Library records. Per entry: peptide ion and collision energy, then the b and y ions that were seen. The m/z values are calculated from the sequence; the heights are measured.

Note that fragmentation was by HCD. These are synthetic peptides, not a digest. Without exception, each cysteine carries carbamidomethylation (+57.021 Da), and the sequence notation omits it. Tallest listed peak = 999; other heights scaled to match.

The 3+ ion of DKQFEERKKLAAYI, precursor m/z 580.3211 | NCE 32
132.102 999 (y1)
244.129 475 (b2)
295.165 712 (y2)
366.202 12 (y3)
372.188 312 (b3)
481.811 50 (y8²⁺)
519.256 50 (b4)
546.332 187 (y9²⁺)
550.324 12 (y5)
595.320 62 (b9²⁺)
610.854 50 (y10²⁺)
648.299 62 (b5)
651.862 75 (b10²⁺)
684.388 350 (y11²⁺)
687.380 162 (b11²⁺)
722.899 549 (b12²⁺)
748.417 562 (y12²⁺)
777.341 12 (b6)
804.431 624 (b13²⁺)

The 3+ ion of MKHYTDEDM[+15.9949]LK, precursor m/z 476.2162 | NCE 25
147.113 210 (y1)
199.104 20 (b3²⁺)
260.143 130 (b2)
260.197 70 (y2)
261.633 10 (y4²⁺)
280.636 80 (b4²⁺)
326.155 20 (y5²⁺)
331.160 290 (b5²⁺)
383.668 50 (y6²⁺)
388.673 629 (b6²⁺)
397.202 200 (b3)
407.232 200 (y3)
434.192 130 (y7²⁺)
453.195 160 (b7²⁺)
510.708 290 (b8²⁺)
515.724 120 (y8²⁺)
522.259 470 (y4)
560.265 120 (b4)
584.253 559 (y9²⁺)
640.768 120 (b10²⁺)
648.300 999 (y10²⁺)
651.302 559 (y5)
661.313 60 (b5)
766.329 589 (y6)
776.340 30 (b6)
867.376 210 (y7)
905.382 10 (b7)
1020.409 20 (b8)
1030.440 100 (y8)
1167.445 30 (b9)

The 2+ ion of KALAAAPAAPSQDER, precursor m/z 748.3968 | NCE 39
175.119 220 (y1)
200.139 90 (b2)
304.162 669 (y2)
313.223 80 (b3)
384.261 150 (b4)
419.188 50 (y3)
455.298 140 (b5)
485.733 20 (y9²⁺)
526.335 100 (b6)
547.247 10 (y4)
634.279 20 (y5)
731.332 220 (y6)
802.369 90 (y7)
873.406 90 (y8)
970.459 999 (y9)
1041.496 260 (y10)
1112.533 250 (y11)
1183.570 210 (y12)
1296.654 80 (y13)
1367.691 60 (y14)

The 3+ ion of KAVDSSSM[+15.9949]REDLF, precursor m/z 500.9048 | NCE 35
166.086 999 (y1)
200.139 80 (b2)
279.170 30 (y2)
299.208 70 (b3)
414.235 100 (b4)
501.267 80 (b5)
554.259 20 (b10²⁺)
588.299 30 (b6)
611.772 769 (b11²⁺)
668.314 100 (b12²⁺)
679.341 20 (y5)
826.376 10 (y6)

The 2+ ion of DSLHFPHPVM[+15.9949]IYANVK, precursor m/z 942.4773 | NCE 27
147.113 58 (y1)
246.181 46 (y2)
360.224 81 (y3)
431.261 81 (y4)
453.209 801 (b4)
594.325 139 (y5)
600.278 999 (b5)
645.819 46 (b11²⁺)
716.376 81 (y12²⁺)
762.869 93 (b13²⁺)
784.906 128 (y13²⁺)
819.890 232 (b14²⁺)
834.389 174 (b7)
869.424 267 (b15²⁺)
884.964 151 (y15²⁺)
1030.510 46 (b9)
1050.565 244 (y9)
1187.624 81 (y10)
1284.677 871 (y11)
1431.745 116 (y12)
1524.730 58 (b13)
1737.842 46 (b15)

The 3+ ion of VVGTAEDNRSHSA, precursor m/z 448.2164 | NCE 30
177.087 120 (y2)
199.144 230 (b2)
314.146 50 (y3)
336.165 70 (y6²⁺)
401.178 30 (y4)
458.199 80 (y8²⁺)
493.718 290 (y9²⁺)
544.242 130 (y10²⁺)
572.753 999 (y11²⁺)
622.287 200 (y12²⁺)
671.322 110 (y6)
672.320 40 (b7)
786.349 190 (y7)
915.391 200 (y8)
986.429 190 (y9)

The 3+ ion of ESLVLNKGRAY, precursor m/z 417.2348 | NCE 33
182.081 90 (y1)
217.082 20 (b2)
253.118 30 (y2)
297.672 160 (y5²⁺)
354.693 559 (y6²⁺)
409.219 40 (y3)
411.235 799 (y7²⁺)
460.769 609 (y8²⁺)
466.241 849 (y4)
517.311 140 (y9²⁺)
560.827 50 (y10²⁺)
594.336 699 (y5)
708.379 999 (y6)
821.463 420 (y7)
920.531 60 (y8)

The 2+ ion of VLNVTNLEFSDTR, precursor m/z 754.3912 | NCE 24
175.119 30 (y1)
213.160 390 (b2)
276.167 330 (y2)
327.203 929 (b3)
391.194 80 (y3)
426.271 300 (b4)
478.226 200 (y4)
527.319 100 (b5)
541.759 30 (y9²⁺)
591.293 20 (y10²⁺)
625.294 320 (y5)
641.362 60 (b6)
648.315 160 (y11²⁺)
704.857 70 (y12²⁺)
754.337 460 (y6)
754.446 40 (b7)
867.421 220 (y7)
883.488 40 (b8)
981.464 400 (y8)
1030.557 20 (b9)
1082.511 999 (y9)
1181.580 210 (y10)
1295.623 320 (y11)

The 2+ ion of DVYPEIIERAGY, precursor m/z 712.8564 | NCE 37
182.081 80 (y1)
215.103 380 (b2)
239.103 40 (y2)
310.140 20 (y3)
378.166 30 (b3)
466.241 250 (y4)
524.277 190 (y9²⁺)
595.283 300 (y5)
708.367 629 (y6)
821.452 739 (y7)
950.494 470 (y8)
1047.547 999 (y9)
1210.610 80 (y10)

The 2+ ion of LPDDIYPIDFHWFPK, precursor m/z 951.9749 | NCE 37
147.113 110 (y1)
211.144 120 (b2)
244.166 500 (y2)
326.171 270 (b3)
391.234 160 (y3)
441.198 999 (b4)
554.282 60 (b5)
577.313 110 (y4)
593.806 20 (y9²⁺)
714.372 90 (y5)
717.345 60 (b6)
814.398 40 (b7)
861.441 90 (y6)
976.468 40 (y7)
1042.509 30 (b9)
1089.552 40 (y8)
1186.604 240 (y9)
1189.578 20 (b10)
1349.668 70 (y10)

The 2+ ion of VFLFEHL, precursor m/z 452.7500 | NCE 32
132.102 20 (y1)
247.144 330 (b2)
269.161 999 (y2)
329.682 20 (y5²⁺)
360.228 20 (b3)
398.203 270 (y3)
545.272 470 (y4)
658.356 609 (y5)
805.424 290 (y6)

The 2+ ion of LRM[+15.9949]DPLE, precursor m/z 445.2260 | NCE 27
148.060 729 (y1)
261.145 70 (y2)
266.631 210 (b4²⁺)
270.192 10 (b2)
315.157 759 (b5²⁺)
358.197 300 (y3)
371.699 300 (b6²⁺)
417.228 40 (b3)
532.255 569 (b4)
629.308 999 (b5)
742.392 989 (b6)
776.361 30 (y6)

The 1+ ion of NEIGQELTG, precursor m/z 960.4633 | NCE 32
177.087 90 (y2)
244.093 999 (b2)
357.177 569 (b3)
414.198 120 (b4)
542.257 130 (b5)
671.299 290 (b6)
717.378 40 (y7)
784.384 80 (b7)